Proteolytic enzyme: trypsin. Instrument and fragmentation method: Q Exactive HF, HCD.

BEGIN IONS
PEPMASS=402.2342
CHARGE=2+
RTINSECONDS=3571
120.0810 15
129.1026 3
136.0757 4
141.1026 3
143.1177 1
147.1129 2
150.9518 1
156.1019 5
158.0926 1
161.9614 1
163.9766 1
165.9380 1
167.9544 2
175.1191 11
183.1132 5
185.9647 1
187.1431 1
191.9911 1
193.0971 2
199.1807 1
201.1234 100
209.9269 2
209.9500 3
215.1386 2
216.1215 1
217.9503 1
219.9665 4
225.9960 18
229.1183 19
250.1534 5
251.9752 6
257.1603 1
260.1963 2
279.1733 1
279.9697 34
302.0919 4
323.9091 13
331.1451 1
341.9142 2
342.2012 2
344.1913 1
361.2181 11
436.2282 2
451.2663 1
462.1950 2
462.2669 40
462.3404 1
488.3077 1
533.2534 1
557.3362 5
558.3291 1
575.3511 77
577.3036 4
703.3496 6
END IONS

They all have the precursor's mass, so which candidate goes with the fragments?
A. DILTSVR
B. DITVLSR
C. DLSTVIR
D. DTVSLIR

A fits best. Per candidate, the matched b and y ions number 6 for A, 3 for B, 3 for C and 1 for D.

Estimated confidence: 90%
Annotated peaks: 201.1234 -> a2; 575.3511 -> y5; 462.2669 -> y4; 229.1183 -> b2; 361.2181 -> y3; 175.1191 -> y1; 557.3362 -> y5-H2O; 215.1386 -> int LT; 342.2012 -> b3; 187.1431 -> int LT-CO; 558.3291 -> y5-NH3; 344.1913 -> y3-NH3; 158.0926 -> y1-NH3; 279.1733 -> y5-H2O++; 257.1603 -> y2-NH3